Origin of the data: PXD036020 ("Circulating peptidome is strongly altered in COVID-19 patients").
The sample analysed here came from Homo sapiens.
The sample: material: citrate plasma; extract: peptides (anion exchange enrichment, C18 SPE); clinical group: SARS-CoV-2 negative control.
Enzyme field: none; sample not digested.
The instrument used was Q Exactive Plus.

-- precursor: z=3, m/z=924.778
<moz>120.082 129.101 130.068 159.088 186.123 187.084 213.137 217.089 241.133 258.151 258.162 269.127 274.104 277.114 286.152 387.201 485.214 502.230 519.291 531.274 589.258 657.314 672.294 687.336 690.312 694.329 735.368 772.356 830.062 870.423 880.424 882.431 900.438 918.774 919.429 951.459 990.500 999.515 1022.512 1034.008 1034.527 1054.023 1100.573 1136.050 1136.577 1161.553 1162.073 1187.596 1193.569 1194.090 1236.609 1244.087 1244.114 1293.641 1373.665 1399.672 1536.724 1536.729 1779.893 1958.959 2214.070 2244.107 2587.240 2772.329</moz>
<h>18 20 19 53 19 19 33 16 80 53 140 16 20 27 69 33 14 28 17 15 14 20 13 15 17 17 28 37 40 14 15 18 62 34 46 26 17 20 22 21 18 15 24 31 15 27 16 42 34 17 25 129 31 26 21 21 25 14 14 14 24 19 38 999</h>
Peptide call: WVTDGFSSLKDYWSTVKDKFSEF [almost certain]
PTMs: none
Elemental formula: C131H182N28O39
Calculated mass: 2771.3119 Da
Backbone bonds with an ion: 17 of 22
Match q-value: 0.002
Protein match: Apolipoprotein C-III (APOC3, P02656)
Location: 62-84
Fragment annotation:
- 120.08: immonium F
- 258.16: a2
- 274.10: int(TDG)
- 277.11: y2-H2O
- 286.15: b2
- 387.20: b3
- 502.23: b4
- 519.29: int(KDKF)
- 657.31: y5
- 687.34: y11++
- 772.36: y6
- 882.43: y7-H2O
- 900.44: y7
- 918.77: parent-H2O+++
- 990.50: y16++
- 999.52: y8
- 1034.01: y17++
- 1100.57: y9
- 1136.05: y19++
- 1187.60: y10
- 1193.57: y20++
- 1236.61: b11
- 1244.09: y21++
- 1293.64: y22++
- 1373.67: y11
- 1399.67: b12
- 1536.73: y12
- 1779.89: y14
- 2214.07: y18
- 2244.11: b19
- 2772.33: parent